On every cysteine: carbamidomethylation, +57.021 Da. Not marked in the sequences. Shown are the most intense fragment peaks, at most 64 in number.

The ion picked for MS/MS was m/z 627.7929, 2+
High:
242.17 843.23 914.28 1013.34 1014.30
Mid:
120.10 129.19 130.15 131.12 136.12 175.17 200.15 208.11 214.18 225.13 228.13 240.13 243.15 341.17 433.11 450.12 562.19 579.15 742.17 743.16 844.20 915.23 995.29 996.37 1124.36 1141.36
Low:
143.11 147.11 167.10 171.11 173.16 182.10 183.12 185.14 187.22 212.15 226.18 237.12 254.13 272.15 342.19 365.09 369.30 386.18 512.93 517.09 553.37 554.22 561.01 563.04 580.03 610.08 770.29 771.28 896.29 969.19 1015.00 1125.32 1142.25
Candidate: IQVATYECDR, 99%
PTMs: only the fixed ones
Share of listed intensity explained: 72%
Backbone bonds with an ion: 8 of 9
Observed mass: 1253.571 Da
Residues the ladder does not order: C8-D9
Marked peaks: 1013.34 y8, 242.17 b2, 914.28 y7, 1014.30 y8 13C, 843.23 y6, 915.23 y7 13C, 175.17 y1, 225.13 b2-17, 742.17 y5, 341.17 b3, 844.20 y6 13C, 562.19 y4-17 or y9-18(2+), 136.12 immonium Y, 579.15 y4, 450.12 y3, 433.11 y3-17, 1124.36 y9-17, 214.18 a2, 996.37 y8-17, 743.16 y5 13C, 995.29 y8-18, 1141.36 y9, 896.29 y7-18, 1125.32 y9-17 13C, 272.15 y2-18, 580.03 y4 13C, 1142.25 y9 13C

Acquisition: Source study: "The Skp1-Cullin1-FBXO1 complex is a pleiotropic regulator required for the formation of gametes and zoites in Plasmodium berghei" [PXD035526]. This one is from Plasmodium berghei anka. Sample conditions: strain: ANKA; extract: anti-HA co-immunoprecipitation. Fragments were measured at unit resolution, so match them within 0.5 m/z.